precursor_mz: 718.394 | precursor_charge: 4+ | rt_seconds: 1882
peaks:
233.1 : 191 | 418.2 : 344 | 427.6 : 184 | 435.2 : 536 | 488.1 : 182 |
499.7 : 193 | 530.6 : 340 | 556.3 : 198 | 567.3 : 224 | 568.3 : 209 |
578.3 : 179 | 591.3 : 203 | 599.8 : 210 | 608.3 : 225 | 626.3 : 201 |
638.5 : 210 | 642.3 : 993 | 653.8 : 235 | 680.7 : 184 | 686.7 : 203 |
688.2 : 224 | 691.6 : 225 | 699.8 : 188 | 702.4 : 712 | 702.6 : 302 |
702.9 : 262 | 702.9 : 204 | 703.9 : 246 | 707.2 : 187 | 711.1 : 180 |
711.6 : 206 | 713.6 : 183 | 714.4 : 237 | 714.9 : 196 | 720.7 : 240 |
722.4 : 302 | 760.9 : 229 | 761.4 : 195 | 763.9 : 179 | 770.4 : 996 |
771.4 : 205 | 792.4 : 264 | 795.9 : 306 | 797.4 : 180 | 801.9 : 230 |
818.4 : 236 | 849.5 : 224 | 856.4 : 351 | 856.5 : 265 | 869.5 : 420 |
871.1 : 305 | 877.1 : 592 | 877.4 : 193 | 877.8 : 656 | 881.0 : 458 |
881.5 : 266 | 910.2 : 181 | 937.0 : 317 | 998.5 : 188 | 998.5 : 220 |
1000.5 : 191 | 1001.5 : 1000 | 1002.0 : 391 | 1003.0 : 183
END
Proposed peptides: {"LKEIKNGRLAM[Oxidation]TAM[Oxidation]LGLEVQSHITGK": "50%", "LKEIKNGRLAM[Oxidation]TAM[Oxidation]LGLEVQSHLTGK": "50%"}
Peak assignments (best match):
y4	418.2
y8++	435.2
y10++	556.3
y6	642.3
y13++	714.9
b13++	722.4
y7	770.4
y7 M+1	771.4
b14++	795.9
b23+++	856.4
y8	869.5
b16++	881.0
y17++	910.2
b17++	937.0
y9	998.5
b18++	1001.5

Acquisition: The sample was sourced from Euglena gracilis. Experimental condition: strain: NIES-48; material: cells; treatment: anaerobic (sealed, dark, no shaking, 2 days); medium: nitrogen-free modified Cramer-Myers medium pH 3.5; extract: K-epsilon-GG ubiquitin remnant peptide enrichment; method: timsTOF HT, 60 min gradient, DDA. Digestion of the proteins employed trypsin. Fragments were measured at unit resolution, so match them within 0.5 m/z.